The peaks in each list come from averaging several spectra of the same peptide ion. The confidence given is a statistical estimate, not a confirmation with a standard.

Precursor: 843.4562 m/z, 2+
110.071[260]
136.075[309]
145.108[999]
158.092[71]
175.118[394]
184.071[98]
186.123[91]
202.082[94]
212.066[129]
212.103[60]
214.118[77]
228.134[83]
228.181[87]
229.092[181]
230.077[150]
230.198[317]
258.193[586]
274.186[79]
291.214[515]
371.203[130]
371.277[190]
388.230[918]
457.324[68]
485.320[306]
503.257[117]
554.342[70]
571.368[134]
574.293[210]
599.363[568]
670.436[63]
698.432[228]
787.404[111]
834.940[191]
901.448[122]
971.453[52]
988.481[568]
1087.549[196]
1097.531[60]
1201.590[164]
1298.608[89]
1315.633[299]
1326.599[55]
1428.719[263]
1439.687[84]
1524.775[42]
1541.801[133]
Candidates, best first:
  [iTRAQ4plex]-IINNVSNNVADNVR | 0.99
Formula: C67[13C]3H120N23[15N]O24 | Monoisotopic mass: 1684.8978 Da | Intensity explained: 82% | Backbone bonds with an ion: 12 of 13 | Order taken from the database: N8-V9
Peak annotations:
| m/z | ion |
|---|---|
| 145.108 | tag ion |
| 158.092 | y1-NH3 |
| 175.118 | y1 |
| 184.071 | SN-H2O internal |
| 186.123 | NV-CO internal |
| 202.082 | SN internal |
| 214.118 | NV internal |
| 228.134 | IN internal |
| 229.092 | NN internal |
| 230.077 | DN internal |
| 230.198 | a1 |
| 258.193 | b1 |
| 274.186 | y2 |
| 371.203 | y3-NH3 |
| 371.277 | b2 |
| 388.230 | y3 |
| 457.324 | a3 |
| 485.320 | b3 |
| 503.257 | y4 |
| 571.368 | a4 |
| 574.293 | y5 |
| 599.363 | b4 |
| 670.436 | a5 |
| 698.432 | b5 |
| 787.404 | y7 |
| 834.940 | precursor-NH3^2 |
| 901.448 | y8 |
| 971.453 | y9-NH3 |
| 988.481 | y9 |
| 1087.549 | y10 |
| 1201.590 | y11 |
| 1298.608 | y12-NH3 |
| 1315.633 | y12 |
| 1428.719 | y13 |

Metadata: Taxonomy: Plasmodium falciparum. Fragmentation technique: HCD.